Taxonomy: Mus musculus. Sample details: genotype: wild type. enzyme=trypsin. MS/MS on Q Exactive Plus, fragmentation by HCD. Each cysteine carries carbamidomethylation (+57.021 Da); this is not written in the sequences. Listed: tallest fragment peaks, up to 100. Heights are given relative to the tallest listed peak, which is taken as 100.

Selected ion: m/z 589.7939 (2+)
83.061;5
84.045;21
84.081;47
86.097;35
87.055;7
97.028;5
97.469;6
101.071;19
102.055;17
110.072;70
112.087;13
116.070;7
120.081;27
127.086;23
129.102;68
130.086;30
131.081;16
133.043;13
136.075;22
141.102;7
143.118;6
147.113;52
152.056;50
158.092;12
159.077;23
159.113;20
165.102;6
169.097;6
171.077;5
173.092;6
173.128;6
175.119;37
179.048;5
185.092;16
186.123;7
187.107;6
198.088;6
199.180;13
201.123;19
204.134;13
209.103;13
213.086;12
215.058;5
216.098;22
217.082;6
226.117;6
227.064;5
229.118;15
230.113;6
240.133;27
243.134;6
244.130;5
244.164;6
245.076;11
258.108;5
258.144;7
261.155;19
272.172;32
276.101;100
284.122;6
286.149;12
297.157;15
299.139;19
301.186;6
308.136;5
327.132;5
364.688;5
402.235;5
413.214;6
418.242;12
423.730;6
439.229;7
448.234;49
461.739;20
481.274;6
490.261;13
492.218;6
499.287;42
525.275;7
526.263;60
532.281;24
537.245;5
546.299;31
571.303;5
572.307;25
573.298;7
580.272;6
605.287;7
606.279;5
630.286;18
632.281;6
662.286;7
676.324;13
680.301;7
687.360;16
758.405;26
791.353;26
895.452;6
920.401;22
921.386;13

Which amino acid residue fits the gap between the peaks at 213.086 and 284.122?
The gap amounts to 71.036; the matching residue is alanine (A) at residue mass 71.037.

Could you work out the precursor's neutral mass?
Using (m/z − 1.00728) × 2, the mass is 1177.573 Da.

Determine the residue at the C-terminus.
Lysine (K).

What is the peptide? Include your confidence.
DPAHASTPPGTK
Posterior probability: 98%

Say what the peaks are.
imm K-NH3 at 84.081, imm H at 110.072, y1-H2O at 129.102, y1-NH3 at 130.086, y1 at 147.113, a2 at 185.092, b2 at 213.086, b3 at 284.122, y4 at 402.235, y9-H2O²⁺ at 439.229, y9²⁺ at 448.234, y5-H2O at 481.274, b5 at 492.218, y5 at 499.287, y11²⁺ at 532.281, b7-H2O at 662.286, b7 at 680.301, y7 at 687.360, y8 at 758.405, y9 at 895.452

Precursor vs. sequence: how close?
m/z calculated: 589.7937. Resulting error: +0.4 ppm.

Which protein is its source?
Isoform 3 of Serine/threonine-protein kinase WNK2 (Wnk2, Q3UH66-3), residues 1933 to 1944; the same sequence is also encoded elsewhere (other genes: 6).

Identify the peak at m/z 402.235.
Peak m/z 402.235 -> y4: the last 4 residues (PGTK), charge 1+.

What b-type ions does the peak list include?
b2, b3, b5 and b7.